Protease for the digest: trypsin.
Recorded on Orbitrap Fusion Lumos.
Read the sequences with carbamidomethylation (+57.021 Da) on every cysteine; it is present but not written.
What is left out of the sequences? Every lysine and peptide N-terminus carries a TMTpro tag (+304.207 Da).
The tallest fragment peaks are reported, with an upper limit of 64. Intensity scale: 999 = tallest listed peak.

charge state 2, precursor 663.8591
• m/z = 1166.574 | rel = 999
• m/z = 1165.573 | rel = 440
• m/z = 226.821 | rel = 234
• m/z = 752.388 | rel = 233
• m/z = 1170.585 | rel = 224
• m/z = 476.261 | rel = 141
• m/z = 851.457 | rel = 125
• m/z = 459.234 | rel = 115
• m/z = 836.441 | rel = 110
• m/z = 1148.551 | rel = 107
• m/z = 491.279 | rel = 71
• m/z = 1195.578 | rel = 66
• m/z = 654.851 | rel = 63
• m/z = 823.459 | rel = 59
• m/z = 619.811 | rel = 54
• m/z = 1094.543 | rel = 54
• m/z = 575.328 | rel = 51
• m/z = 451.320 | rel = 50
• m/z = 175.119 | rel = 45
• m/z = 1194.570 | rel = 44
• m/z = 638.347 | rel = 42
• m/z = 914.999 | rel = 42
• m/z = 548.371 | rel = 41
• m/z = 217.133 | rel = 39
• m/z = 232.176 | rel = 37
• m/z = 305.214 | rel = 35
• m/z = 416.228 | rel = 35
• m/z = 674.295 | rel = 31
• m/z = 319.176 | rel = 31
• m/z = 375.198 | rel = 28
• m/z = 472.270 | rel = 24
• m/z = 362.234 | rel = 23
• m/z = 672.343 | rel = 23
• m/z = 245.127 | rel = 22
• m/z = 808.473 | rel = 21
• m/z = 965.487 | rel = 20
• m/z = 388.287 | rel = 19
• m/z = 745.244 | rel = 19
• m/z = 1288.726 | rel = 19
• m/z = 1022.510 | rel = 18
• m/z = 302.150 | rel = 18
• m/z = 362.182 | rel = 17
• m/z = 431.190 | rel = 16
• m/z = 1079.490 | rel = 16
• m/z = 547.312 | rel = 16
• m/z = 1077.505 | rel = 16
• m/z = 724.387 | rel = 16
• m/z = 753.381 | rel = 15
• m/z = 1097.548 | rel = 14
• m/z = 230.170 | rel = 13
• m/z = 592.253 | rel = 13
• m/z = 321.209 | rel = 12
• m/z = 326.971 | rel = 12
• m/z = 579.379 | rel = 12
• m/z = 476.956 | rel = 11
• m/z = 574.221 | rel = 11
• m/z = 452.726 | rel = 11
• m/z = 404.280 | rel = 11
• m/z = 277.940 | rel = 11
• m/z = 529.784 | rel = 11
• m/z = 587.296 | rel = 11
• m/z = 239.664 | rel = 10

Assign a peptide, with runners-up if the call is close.
  GEFNVPFGR, probability 99%

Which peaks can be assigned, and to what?
175.119 is y1, 302.150 is PFG internal, 305.214 is intact tag, 362.182 is y3-NH3, 362.234 is b1, 459.234 is y4-NH3, 476.261 is y4, 491.279 is b2, 575.328 is y5, 638.347 is b3, 654.851 is prec-H2O^2+, 672.343 is y6-NH3, 752.388 is b4, 823.459 is a5, 836.441 is y7, 851.457 is b5, 965.487 is y8

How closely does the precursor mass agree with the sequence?
Error -1.2 ppm vs. calculated m/z 663.8599.